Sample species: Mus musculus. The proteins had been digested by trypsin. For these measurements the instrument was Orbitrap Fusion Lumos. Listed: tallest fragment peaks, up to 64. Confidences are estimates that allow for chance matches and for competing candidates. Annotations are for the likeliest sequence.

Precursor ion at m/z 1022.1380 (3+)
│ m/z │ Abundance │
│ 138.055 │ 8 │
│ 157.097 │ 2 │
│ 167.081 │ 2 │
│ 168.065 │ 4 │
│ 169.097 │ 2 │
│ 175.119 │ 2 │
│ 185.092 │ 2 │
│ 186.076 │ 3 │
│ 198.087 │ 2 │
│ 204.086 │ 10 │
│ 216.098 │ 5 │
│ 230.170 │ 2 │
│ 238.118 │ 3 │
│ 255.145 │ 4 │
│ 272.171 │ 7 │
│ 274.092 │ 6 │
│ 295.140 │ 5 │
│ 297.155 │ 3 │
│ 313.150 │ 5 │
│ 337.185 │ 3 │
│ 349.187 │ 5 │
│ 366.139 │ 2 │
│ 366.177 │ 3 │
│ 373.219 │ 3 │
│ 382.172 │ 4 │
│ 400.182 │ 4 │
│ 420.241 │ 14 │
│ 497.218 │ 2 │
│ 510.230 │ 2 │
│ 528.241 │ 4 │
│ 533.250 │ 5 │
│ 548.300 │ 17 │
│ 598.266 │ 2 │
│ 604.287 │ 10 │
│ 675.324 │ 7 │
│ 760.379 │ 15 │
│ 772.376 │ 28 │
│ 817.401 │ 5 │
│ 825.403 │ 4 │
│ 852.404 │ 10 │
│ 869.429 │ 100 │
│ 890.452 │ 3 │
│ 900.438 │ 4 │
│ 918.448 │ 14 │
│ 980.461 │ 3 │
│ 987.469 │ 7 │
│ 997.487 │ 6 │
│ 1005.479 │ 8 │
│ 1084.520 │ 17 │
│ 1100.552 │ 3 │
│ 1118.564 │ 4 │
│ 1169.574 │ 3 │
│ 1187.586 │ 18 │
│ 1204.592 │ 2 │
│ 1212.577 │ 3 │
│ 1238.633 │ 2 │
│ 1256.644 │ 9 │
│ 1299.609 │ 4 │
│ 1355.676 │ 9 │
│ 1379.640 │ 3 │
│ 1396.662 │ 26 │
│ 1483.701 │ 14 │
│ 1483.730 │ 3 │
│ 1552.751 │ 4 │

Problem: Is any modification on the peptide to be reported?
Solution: Yes, it has a TMTpro tag on the N-terminus, phosphorylation on S9 and carbamidomethylation on C23.

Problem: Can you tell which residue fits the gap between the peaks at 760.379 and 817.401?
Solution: Here the gap is 57.022, a match for glycine (G) with its residue mass of 57.021.

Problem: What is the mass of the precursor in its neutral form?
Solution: 3063.392 Da. Working: subtract the proton mass 1.00728 from the m/z, then multiply by 3.

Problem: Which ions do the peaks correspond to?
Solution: {"int SP-28": 157.097, "int SP-18": 167.081, "int PA": 169.097, "y1": 175.119, "int SP": 185.092, "int QS-18": 198.087, "int QS": 216.098, "y2-17": 255.145, "y2": 272.171, "int QSP-18": 295.140, "int PAQ": 297.155, "int QSP": 313.150, "int PPAA": 337.185, "y3": 373.219, "int QSPS": 400.182, "b1": 420.241, "int PPAAC(cam)": 497.218, "int PSQSQ": 528.241, "y4": 533.250, "b2": 548.300, "int PPAAC(cam)T": 598.266, "y5": 604.287, "y6": 675.324, "b4": 760.379, "y7": 772.376, "b5": 817.401, "y8-17": 852.404, "y8": 869.429, "a6": 890.452, "b6-18": 900.438, "b6": 918.448, "y9-17": 980.461, "b7-18": 987.469, "y9": 997.487, "b7": 1005.479, "y10": 1084.520, "b8-18": 1100.552, "b8": 1118.564, "b9-98": 1187.586, "y11": 1212.577, "y12": 1299.609, "b11-98": 1355.676, "y13-17": 1379.640, "y13": 1396.662, "y14": 1483.701, "b12-98": 1483.730}

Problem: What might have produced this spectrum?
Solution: (tmtpro)-DQPDGTSLS(ph)PAQSPSQSQPPAAC(cam)TPR (confidence 99%)

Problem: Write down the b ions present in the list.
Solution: b1, b2, b4, b5, b6, b7 and b8.

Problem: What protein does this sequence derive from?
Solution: Myosin phosphatase Rho-interacting protein (Mprip, P97434), residues 213 to 238 (not unique: other genes encoding it, 1).